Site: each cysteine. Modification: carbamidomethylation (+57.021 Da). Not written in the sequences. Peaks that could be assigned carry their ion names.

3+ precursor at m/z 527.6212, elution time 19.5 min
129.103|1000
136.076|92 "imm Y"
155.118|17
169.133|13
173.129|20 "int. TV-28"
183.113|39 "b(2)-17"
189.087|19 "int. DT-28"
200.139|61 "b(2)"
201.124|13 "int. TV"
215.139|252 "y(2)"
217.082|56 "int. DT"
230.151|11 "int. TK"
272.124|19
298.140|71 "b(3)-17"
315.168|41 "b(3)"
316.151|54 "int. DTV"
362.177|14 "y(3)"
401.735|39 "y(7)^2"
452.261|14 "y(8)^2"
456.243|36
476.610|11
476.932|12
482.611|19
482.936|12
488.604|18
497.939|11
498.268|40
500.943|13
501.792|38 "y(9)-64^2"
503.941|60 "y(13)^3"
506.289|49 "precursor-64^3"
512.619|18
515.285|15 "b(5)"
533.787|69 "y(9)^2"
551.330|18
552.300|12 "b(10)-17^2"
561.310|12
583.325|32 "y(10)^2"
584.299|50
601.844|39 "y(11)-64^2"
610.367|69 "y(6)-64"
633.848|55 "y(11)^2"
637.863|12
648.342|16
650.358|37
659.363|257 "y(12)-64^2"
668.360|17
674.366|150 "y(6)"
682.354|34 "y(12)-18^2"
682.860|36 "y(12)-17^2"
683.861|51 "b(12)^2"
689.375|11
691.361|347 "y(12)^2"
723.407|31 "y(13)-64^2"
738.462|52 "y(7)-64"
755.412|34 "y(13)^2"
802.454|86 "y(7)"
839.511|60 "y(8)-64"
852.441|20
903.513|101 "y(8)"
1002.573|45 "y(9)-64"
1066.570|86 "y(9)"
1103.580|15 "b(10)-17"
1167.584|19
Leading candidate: AKDTVYTKGRVM(+15.99)PV
Posterior probability: 99%
Not ruled out: none found
Mods: oxidation on M12; Precursor mass error: +1.6 ppm; Matched intensity: 64%; Cleavages seen: 10 of 13; Protein match: Beta-casein (CSN2, P05814); Protein positions: 104-117; Species: Homo sapiens

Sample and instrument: The analysed material came from Homo sapiens. Sample conditions: material: breast milk. Dissociation method: HCD.